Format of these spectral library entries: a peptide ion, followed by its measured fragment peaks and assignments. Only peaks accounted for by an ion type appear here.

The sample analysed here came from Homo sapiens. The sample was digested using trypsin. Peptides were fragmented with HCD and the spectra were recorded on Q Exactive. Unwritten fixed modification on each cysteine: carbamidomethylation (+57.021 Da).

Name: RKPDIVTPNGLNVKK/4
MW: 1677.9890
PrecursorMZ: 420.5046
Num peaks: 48
129.102 999 y(1)-H2O
130.086 224 y(1)-NH3
143.118 161 int. GL-CO
147.113 298 y(1)
171.113 90 int. GL
173.128 144 int. VT-CO
186.124 181 int. NV-CO
201.123 113 int. VT
212.103 304 int. PN
214.118 108 int. NV
228.134 82 int. LN
228.171 105 int. VK
249.145 238 b(4)²⁺
257.197 86 y(2)-H2O
269.124 239 int. PNG
275.207 428 y(2)
285.155 131 int. NGL
305.687 170 b(5)²⁺
342.212 225 int. NVK
355.221 174 b(6)²⁺
360.204 78 b(10)³⁺
374.276 209 y(3)
396.739 445 b(7)-H2O²⁺
405.745 603 b(7)²⁺
426.750 272 y(8)-NH3²⁺
435.263 284 y(8)²⁺
471.292 222 y(4)-NH3
477.275 99 y(9)-NH3²⁺
479.272 107 b(4)-H2O
485.786 132 y(9)²⁺
488.318 790 y(4)
497.282 535 b(4)
530.798 83 b(10)-H2O²⁺
531.293 106 b(10)-NH3²⁺
539.802 199 b(10)²⁺
596.350 127 b(11)²⁺
601.404 128 y(5)
610.367 243 b(5)
658.423 424 y(6)
681.438 91 a(6)
709.434 227 b(6)
755.440 104 y(7)-NH3
772.466 247 y(7)
782.490 79 a(7)
792.470 198 b(7)-H2O
810.481 390 b(7)
852.493 112 y(8)-NH3
869.517 133 y(8)
Confidence in the match: confident

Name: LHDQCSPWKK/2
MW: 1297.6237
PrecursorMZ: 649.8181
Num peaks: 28
110.071 293 imm. H
129.102 721 y(1)-H2O
130.086 153 y(1)-NH3
147.113 276 y(1)
223.155 216 a(2)
251.150 771 b(2)
253.093 115 int. HD
256.144 62 int. PW-CO
275.207 191 y(2)
284.140 120 int. PW
315.180 30 int. WK
366.177 191 b(3)
412.234 139 int. PWK
558.340 220 y(4)
584.271 71 y(9)-H2O²⁺
593.275 778 y(9)²⁺
640.807 102 precursor-H2O²⁺
645.370 90 y(5)
654.265 64 b(5)
723.286 74 b(6)-H2O
741.295 178 b(6)
805.401 117 y(6)
916.434 104 y(7)-NH3
933.459 193 y(7)
996.432 90 a(8)
1024.426 204 b(8)
1048.485 999 y(8)
1152.520 76 b(9)
Confidence in the match: confident